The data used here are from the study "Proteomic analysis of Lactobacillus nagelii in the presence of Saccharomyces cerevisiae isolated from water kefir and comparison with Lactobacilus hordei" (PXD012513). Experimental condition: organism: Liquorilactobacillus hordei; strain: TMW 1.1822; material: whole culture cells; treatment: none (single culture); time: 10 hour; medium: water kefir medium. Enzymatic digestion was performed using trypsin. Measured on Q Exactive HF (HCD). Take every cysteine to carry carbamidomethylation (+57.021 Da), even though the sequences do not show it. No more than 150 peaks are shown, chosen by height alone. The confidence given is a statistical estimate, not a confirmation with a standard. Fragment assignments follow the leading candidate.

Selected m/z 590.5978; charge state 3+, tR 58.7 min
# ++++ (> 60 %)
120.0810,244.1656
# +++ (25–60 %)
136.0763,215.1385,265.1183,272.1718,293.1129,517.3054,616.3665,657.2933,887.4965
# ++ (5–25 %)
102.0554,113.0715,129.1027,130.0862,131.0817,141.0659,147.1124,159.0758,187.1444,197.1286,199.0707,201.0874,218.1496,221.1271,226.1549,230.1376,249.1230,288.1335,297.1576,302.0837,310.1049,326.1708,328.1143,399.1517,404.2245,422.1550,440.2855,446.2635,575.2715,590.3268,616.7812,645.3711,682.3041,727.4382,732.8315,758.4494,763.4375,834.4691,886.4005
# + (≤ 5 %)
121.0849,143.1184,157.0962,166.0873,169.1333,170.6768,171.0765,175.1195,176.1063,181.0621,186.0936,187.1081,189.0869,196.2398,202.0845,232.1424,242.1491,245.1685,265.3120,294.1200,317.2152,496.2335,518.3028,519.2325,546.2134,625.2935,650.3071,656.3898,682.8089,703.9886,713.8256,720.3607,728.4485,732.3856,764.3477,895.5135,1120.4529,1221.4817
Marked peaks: 147.11 [y(1) +K]; 244.17 [y(2) +P]; 440.29 [y(4) +PV]; 732.39 [y(6) +YE]; 616.78 [y(10)²⁺]; 682.30 [y(11)²⁺ +M]; 732.83 [y(12)²⁺ +T]; 159.08 [b(2) +GT]; 129.10 [y(1)-H2O]; 130.09 [y(1)-NH3]; 226.15 [y(2)-H2O]; 650.31 [y(11)-CH4SO²⁺]; 141.07 [b(2)-H2O]; 288.13 [b(3)-H2O]; 131.08 [a(2)]; 326.17 [internal EPV]; 102.06 [imm E]; 120.08 [imm F]; 136.08 [imm Y]; 121.08 [imm F M+1]; 245.17 [y(2) M+1]; 682.81 [y(11)²⁺ M+1]
Proposed sequence: GTFTMTM(+15.99)DHYEPVPK
Confidence in the match: fairly confident, 95%
Modified residues: oxidation on M7; Formula: C78H116N18O25S2; Explained intensity: 35%; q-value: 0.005; Neutral mass: 1768.772 Da